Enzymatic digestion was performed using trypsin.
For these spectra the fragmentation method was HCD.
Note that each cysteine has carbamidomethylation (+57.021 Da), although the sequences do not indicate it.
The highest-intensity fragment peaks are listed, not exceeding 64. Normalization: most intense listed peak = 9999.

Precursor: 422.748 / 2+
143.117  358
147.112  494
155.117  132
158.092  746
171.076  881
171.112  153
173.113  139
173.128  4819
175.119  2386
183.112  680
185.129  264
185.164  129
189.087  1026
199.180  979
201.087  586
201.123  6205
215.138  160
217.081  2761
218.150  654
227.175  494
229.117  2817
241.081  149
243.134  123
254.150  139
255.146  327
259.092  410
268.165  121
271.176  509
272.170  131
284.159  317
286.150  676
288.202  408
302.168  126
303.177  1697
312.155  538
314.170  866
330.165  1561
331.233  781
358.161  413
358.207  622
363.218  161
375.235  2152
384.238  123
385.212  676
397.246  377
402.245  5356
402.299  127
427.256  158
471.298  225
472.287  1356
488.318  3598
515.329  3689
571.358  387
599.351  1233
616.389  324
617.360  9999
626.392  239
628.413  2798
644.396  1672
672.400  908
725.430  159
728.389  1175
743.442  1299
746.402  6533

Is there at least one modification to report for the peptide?
Nope.

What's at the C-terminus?
Arginine, i.e. R.

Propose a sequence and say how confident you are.
TDLIVGAR
How sure: very high
Other contenders: n/a

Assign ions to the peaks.
m/z 158.092: y1-17
m/z 175.119: y1
m/z 189.087: a2
m/z 217.081: b2
m/z 286.150: y3-17
m/z 302.168: a3
m/z 303.177: y3
m/z 312.155: b3-18
m/z 330.165: b3
m/z 363.218: y7-18(2+)
m/z 402.245: y4
m/z 515.329: y5
m/z 628.413: y6
m/z 725.430: y7-18
m/z 743.442: y7
Probable co-eluting peptide: VEELSLR/2 at m/z 423.24, with b2 229.117, y2 288.202, b3 358.161, y3 375.235, y4 488.318, y5 617.360, y6 746.402